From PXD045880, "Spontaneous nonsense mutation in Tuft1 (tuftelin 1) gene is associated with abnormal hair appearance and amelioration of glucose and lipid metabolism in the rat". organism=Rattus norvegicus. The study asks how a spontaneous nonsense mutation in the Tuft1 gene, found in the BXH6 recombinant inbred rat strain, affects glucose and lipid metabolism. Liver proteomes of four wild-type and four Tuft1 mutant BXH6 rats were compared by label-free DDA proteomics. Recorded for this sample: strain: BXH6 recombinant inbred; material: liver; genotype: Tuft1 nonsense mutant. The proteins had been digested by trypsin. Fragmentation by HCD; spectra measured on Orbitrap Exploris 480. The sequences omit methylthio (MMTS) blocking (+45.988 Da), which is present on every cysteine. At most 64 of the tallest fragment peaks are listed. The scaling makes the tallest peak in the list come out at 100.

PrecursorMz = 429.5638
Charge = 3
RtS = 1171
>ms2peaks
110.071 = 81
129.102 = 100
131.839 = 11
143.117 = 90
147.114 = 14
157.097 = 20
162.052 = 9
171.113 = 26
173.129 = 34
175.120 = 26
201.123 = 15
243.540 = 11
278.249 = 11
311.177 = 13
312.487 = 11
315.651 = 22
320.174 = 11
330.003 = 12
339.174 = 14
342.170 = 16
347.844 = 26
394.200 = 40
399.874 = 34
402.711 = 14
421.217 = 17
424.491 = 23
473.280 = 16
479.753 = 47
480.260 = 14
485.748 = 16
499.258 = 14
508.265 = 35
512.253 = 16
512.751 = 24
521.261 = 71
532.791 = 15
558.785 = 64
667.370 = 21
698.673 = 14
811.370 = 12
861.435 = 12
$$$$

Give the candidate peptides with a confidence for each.
GLTGPGHGHVAAGR [99%]

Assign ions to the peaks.
110.071 is immonium H, 143.117 is a(2), 171.113 is b(2), 175.120 is y(1), 311.177 is b(4)-H2O, 339.174 is b(8)^2+, 394.200 is y(8)-NH3^2+, 402.711 is y(8)^2+, 473.280 is y(5), 479.753 is y(10)^2+, 508.265 is y(11)^2+, 558.785 is y(12)^2+, 667.370 is y(7), 861.435 is y(9)

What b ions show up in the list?
b2 and b8.